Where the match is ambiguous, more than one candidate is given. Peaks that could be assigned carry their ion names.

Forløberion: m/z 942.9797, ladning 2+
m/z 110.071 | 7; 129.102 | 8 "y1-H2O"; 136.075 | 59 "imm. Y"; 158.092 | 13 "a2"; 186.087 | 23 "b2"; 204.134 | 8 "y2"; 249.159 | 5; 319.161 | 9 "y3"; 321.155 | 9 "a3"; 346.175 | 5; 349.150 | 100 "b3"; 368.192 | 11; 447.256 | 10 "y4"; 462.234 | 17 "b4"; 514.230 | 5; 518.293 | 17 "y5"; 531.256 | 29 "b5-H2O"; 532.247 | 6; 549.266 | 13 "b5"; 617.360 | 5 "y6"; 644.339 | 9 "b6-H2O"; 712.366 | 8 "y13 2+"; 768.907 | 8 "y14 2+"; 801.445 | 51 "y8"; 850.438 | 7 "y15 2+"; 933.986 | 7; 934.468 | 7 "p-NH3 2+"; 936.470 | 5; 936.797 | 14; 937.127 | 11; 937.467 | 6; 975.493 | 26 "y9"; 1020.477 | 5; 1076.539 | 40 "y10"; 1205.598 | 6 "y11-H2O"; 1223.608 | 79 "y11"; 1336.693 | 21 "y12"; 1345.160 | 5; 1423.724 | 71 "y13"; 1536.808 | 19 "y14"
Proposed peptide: NAYISIFTC(+71.04)PSVAKDGK 0.90
Elemental formula: C84H133N21O26S
Theoretical neutral mass: 1883.9451 Da
Mass error: -0.2 ppm
Matched intensity: 88%
Bond coverage: 13 of 16
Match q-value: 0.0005
Source protein: Succinate CoA transferase (Amuc_0206, B2UMA1)
Order not fixed by the main ion series: N1-A2, P10-S11, G16-K17

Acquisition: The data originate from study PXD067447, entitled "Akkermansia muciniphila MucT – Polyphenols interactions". Organism(s): Akkermansia muciniphila ATCC BAA-835. Recorded for this sample: strain: MucT (ATCC BAA-835); material: cells; medium: basal medium; treatment: vehicle control; time: 21 h. Proteins were digested with trypsin. MS2 spectra: HCD, acquired on Orbitrap Exploris 480.